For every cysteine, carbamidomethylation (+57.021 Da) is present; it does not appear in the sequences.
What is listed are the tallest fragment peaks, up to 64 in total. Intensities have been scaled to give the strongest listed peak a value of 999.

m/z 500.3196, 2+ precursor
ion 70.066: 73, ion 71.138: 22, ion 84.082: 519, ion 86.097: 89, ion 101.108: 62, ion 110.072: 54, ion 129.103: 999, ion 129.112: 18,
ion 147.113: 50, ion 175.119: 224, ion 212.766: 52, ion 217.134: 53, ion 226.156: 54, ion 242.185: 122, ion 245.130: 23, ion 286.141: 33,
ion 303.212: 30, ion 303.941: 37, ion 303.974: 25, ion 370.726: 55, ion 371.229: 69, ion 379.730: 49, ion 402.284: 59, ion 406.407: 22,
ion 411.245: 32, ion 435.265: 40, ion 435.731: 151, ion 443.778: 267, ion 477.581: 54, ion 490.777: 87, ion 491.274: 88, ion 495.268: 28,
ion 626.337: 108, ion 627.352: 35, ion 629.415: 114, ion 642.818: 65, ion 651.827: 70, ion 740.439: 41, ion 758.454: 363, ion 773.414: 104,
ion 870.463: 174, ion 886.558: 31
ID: LKEQVVKR - almost certain, 99%
Monoisotopic mass: 998.6237 Da
Error: +1.0 ppm
Share of listed intensity explained: 46%
From protein: Aldo-keto reductase family 1 member B1 (Akr1b1, P45376)
Position in protein: 63-70
Measured neutral mass: 998.625 Da
Stretches of unproven order: Q4-V5
Fragment ions: imm K-17 = 84.082 | imm L/I = 86.097 | imm K = 101.108 | imm R = 129.112 | y1 = 175.119 | b2 = 242.185 | y2 = 303.212 | y6-18^2+ = 370.726 | b3 = 371.229 | y6^2+ = 379.730 | y3 = 402.284 | y7-17^2+ = 435.265 | y7^2+ = 443.778 | y5 = 629.415 | y6-18 = 740.439 | y6 = 758.454 | y7 = 886.558

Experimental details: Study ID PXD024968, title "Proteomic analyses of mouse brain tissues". Organism(s): Mus musculus. Enzyme used for proteolysis: trypsin. Mass spectrometer: Q Exactive HF. Fragmentation method: HCD.